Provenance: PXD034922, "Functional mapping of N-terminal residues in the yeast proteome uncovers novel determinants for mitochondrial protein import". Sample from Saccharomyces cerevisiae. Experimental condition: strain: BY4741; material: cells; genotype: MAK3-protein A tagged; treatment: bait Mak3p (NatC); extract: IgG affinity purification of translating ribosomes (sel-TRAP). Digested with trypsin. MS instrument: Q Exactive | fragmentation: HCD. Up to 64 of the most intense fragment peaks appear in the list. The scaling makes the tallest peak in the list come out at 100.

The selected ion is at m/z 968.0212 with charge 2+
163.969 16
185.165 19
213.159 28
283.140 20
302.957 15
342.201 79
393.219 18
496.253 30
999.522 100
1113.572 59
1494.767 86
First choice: LVEVPQGVNPPSPLDAFR
Reliability: 90%
Also possible: -
Theoretical neutral mass: 1934.0262 Da
Precursor error: +0.9 ppm
Explained intensity: 94%
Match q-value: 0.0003
Organism: Saccharomyces cerevisiae
Precursor neutral mass: 1934.028 Da
Fragment assignments:
- 185.165: a2
- 213.159: b2
- 283.140: int. PQG
- 342.201: b3
- 393.219: y3
- 496.253: int. PQGVN
- 999.522: y9
- 1113.572: y10
- 1494.767: y14